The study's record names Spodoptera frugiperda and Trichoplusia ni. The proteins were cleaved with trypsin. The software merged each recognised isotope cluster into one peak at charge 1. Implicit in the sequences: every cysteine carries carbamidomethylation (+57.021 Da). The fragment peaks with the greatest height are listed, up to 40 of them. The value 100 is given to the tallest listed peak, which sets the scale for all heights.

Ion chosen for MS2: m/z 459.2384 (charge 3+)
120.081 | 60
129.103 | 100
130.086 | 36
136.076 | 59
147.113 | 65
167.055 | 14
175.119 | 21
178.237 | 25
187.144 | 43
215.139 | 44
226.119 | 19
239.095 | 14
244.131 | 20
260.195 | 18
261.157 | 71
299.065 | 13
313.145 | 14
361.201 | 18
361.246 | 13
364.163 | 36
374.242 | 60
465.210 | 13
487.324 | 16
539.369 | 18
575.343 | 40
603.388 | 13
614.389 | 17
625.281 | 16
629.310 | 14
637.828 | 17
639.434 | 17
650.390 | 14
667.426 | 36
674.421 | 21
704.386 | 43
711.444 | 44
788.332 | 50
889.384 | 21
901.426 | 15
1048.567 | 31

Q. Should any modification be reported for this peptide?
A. No modifications to list.

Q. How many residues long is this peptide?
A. The peptide has 11 residues.

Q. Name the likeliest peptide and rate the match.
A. {"TPEHFNYLLNK": 0.99}

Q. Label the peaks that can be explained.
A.
129.103 y1-H2O
261.157 y2
147.113 y1
120.081 imm(F)
374.242 y3
136.076 imm(Y)
788.332 PEHFNY internal
130.086 y1-NH3
364.163 PEH internal
1048.567 y8
889.384 b7
244.131 y2-NH3
637.828 y10 2+
487.324 y4
629.310 y10-NH3 2+
650.390 y5
465.210 b4

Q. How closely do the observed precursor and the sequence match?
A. The calculated m/z equals 459.2383; accordingly, the error equals +0.1 ppm.

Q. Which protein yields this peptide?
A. Uncharacterized protein LOC113494487 (LOC113494487, A0A7E5VKC1, Trichoplusia ni), residues 198 to 208.

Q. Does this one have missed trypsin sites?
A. None.

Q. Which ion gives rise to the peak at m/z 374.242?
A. m/z 374.242 is assigned as y3, that is, the last 3 residues (LNK), charge 1+.